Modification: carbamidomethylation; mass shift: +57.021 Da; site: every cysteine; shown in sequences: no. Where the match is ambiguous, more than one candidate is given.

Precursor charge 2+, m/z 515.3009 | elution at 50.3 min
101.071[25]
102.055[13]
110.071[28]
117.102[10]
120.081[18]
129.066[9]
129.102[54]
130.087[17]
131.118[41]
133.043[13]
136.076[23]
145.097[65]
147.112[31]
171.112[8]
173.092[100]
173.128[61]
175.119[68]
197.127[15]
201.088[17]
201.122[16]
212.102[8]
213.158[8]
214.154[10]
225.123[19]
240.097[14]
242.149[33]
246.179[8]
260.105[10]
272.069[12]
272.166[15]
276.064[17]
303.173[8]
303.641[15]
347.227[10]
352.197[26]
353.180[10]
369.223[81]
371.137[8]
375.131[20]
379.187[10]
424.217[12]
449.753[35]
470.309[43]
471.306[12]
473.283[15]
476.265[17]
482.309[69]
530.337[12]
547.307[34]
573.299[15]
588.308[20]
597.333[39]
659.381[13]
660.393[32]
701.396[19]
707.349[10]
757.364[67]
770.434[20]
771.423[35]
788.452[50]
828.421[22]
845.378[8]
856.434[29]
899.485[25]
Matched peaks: y1 +K (147.11), y2 +V (246.18), y3 +T (347.23), y4 +E (476.27), y5 +A (547.31), y6 +L (660.39), y7 +Q (788.45), b2 +IQ (242.15), y1-H2O (129.10), y1-NH3 (130.09), y7-H2O (770.43), y7-NH3 (771.42), y8-NH3 (899.49), y8-H2O++ (449.75), b2-NH3 (225.12), b3-H2O (352.20), b3-NH3 (353.18), a2 (214.15), imm(Q) (101.07), imm(E) (102.06)
Rank 1: IQQLAETVK
Estimated confidence: almost certain
PTMs: none; Monoisotopic mass: 1028.5866 Da; Bond coverage: 7 of 8; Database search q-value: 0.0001; Protein match: TNF receptor-associated factor 5 (Traf5, P70191); Protein positions: 278-286
Likely co-fragmented peptide: TAVCDIPPR, charge 2, m/z 514.76; its peaks: b2 (173.09), y1 (175.12), y3 (369.22), y4 (482.31), y5 (597.33), y6 (757.36), y7 (856.43)

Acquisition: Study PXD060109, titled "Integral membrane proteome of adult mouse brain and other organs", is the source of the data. organism=Mus musculus. Conditions of this sample: genotype: wild type; material: spleen; extract: integral membrane fraction (carbonate-extracted); time: adult. The protease here was trypsin.